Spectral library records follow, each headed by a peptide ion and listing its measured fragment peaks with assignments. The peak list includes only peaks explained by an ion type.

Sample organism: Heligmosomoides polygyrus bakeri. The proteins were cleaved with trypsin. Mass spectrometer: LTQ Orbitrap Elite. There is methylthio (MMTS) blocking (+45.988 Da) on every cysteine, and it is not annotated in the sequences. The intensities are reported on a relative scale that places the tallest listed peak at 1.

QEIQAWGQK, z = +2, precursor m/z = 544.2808
101.071 <0.099> "a1"
147.111 <0.122> "y1"
159.090 <0.046> "immonium W"
230.113 <0.136> "a2"
240.100 <0.145> "b2-H2O"
275.172 <0.046> "y2"
315.168 <0.036> "y3-NH3"
332.193 <0.275> "y3"
354.165 <0.079> "b3-NH3"
371.190 <0.088> "b3"
415.726 <0.037> "y7(2+)"
482.225 <0.081> "b4-NH3"
501.246 <0.028> "y4-NH3"
518.273 <0.240> "y4"
535.275 <1.000> "parent-H2O(2+)"
552.273 <0.092> "b5-H2O"
589.310 <0.370> "y5"
700.343 <0.201> "y6-NH3"
717.368 <0.292> "y6"
738.356 <0.041> "b6-H2O"
795.381 <0.051> "b7-H2O"
830.452 <0.282> "y7"
959.497 <0.060> "y8"
Match probability: 99%

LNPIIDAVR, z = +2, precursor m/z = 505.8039
143.117 <0.036> "int. AV-CO"
171.115 <0.030> "int. AV"
175.118 <0.074> "y1"
200.142 <0.098> "a2"
228.134 <0.287> "b2"
325.186 <0.045> "b3"
345.221 <0.125> "y3"
392.240 <1.000> "y7(2+)"
440.258 <0.106> "y8-H2O(2+)"
460.251 <0.194> "y4"
573.337 <0.618> "y5"
686.420 <0.195> "y6"
783.473 <0.996> "y7"
897.507 <0.033> "y8"
Match probability: 99%

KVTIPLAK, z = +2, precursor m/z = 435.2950
129.101 <1.000> "y1-H2O"
147.112 <0.222> "y1"
211.144 <0.132> "b2-NH3"
215.139 <0.017> "int. TI"
218.150 <0.220> "y2"
228.171 <0.098> "b2"
270.181 <0.033> "b5(2+)"
282.181 <0.120> "int. PLA"
312.193 <0.046> "b3-NH3"
331.234 <0.024> "y3"
410.274 <0.039> "y4-H2O"
414.308 <0.038> "a4"
426.782 <0.527> "parent-NH3(2+)"
428.287 <0.890> "y4"
442.303 <0.105> "b4"
539.355 <0.033> "b5"
541.372 <0.084> "y5"
642.419 <0.778> "y6"
652.441 <0.074> "b6"
695.483 <0.020> "a7"
723.478 <0.072> "b7"
741.488 <0.479> "y7"
Match probability: 99%